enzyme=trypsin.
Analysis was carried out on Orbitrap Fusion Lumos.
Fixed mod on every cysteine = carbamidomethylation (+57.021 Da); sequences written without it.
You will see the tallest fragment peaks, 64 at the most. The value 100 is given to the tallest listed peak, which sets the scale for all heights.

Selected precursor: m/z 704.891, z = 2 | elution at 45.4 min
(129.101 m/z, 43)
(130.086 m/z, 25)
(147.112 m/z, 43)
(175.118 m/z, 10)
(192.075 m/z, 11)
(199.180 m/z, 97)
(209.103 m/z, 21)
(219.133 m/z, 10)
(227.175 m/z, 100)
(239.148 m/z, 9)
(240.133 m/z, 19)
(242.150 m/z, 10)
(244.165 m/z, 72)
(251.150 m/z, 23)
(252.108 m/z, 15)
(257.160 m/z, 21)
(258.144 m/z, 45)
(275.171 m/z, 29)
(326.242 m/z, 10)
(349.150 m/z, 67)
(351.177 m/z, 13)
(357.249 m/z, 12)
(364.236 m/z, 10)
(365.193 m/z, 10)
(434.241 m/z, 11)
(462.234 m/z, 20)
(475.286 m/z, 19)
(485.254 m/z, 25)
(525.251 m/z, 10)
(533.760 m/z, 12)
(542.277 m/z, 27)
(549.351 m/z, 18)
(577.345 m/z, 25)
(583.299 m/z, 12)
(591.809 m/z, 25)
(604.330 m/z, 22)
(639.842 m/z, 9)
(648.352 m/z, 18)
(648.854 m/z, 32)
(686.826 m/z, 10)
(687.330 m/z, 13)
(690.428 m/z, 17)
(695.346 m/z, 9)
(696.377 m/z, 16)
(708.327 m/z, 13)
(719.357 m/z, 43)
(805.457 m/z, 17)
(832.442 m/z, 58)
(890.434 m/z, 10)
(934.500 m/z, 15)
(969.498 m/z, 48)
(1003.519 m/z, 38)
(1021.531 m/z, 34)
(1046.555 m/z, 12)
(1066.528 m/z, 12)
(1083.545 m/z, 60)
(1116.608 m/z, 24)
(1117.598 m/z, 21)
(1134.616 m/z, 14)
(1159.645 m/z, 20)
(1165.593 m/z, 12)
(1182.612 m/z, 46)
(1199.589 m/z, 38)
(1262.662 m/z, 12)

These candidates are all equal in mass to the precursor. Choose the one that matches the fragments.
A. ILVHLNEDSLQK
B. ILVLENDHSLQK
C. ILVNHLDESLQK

C. The matched b and y ions number 16 for A, 14 for B and 22 for C.

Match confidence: 99%
Fragment assignments:
  227.175 b2
  199.180 a2
  1083.545 y9
  832.442 y7
  969.498 y8
  1182.612 y10
  258.144 y2-NH3
  147.112 y1
  129.101 y1-H2O
  719.357 y6
  1003.519 b9-H2O
  1021.531 b9
  275.171 y2
  542.277 y9 2+
  591.809 y10 2+
  577.345 b5
  485.254 y8 2+
  130.086 y1-NH3
  1116.608 b10-H2O
  251.150 HL internal
  604.330 y5
  1117.598 b10-NH3
  257.160 y2-H2O
  475.286 y4
  549.351 a5
  648.352 y11 2+
  805.457 b7
  690.428 b6
  696.377 parent-NH3 2+
  934.500 b8
  252.108 NH internal
  1134.616 b10
  351.177 y6-H2O 2+
  533.760 y9-NH3 2+
  1262.662 b11
  583.299 y10-NH3 2+
  1165.593 y10-NH3
  365.193 NHL internal
  326.242 b3
  242.150 LQ internal
  639.842 y11-NH3 2+